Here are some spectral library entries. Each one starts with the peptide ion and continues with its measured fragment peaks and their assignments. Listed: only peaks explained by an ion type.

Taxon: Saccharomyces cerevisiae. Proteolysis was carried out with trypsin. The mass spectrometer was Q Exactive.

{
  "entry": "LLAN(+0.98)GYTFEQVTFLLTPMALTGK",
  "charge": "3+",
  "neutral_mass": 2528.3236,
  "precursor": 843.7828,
  "peak_list": [[185.128,51,"internal LA"],[199.180,530,"a2"],[200.138,65,"internal QV-CO"],[201.123,177,"y4-NH3²⁺"],[215.139,76,"internal LT"],[221.128,169,"internal TF-CO"],[227.174,458,"b2"],[228.134,177,"internal QV"],[233.164,48,"internal FL-CO"],[249.122,160,"internal TF"],[261.159,52,"internal FL"],[265.115,46,"internal YT"],[298.209,69,"b3"],[300.136,93,"internal PMA"],[305.180,211,"y3"],[359.199,48,"y7²⁺"],[362.207,49,"internal TFL"],[413.220,72,"internal PMAL"],[418.266,90,"y4"],[489.298,91,"y5"],[514.270,51,"internal PMALT"],[620.336,82,"y6"],[633.326,64,"b6"],[717.394,999,"y7"],[734.363,77,"b7"],[818.441,672,"y8"],[881.439,93,"b8"],[931.524,533,"y9"],[1010.482,100,"b9"],[1044.607,233,"y10"],[1138.534,162,"b10"],[1191.673,155,"y11"],[1292.722,175,"y12"],[1320.648,98,"b12-H2O"]]
}
Match probability: 0.95

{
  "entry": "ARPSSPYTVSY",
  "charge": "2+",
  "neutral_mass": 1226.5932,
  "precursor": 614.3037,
  "peak_list": [[136.075,745,"Imm-Y"],[159.111,77,"internal VS-CO"],[173.128,198,"internal TV-CO"],[182.081,875,"y1"],[187.106,97,"internal VS"],[201.123,200,"internal TV"],[211.118,110,"b2-NH3"],[228.145,88,"b2"],[269.112,999,"y2"],[421.711,248,"b8-H2O²⁺"],[430.715,90,"b8²⁺"],[499.255,399,"b5"],[596.311,73,"b6"],[731.382,80,"a7"],[759.375,404,"b7"],[832.431,113,"a8"],[842.409,676,"b8-H2O"],[860.425,559,"b8"],[931.492,717,"a9"],[959.486,519,"b9"],[1028.513,98,"b10-H2O"]]
}
Match probability: 0.99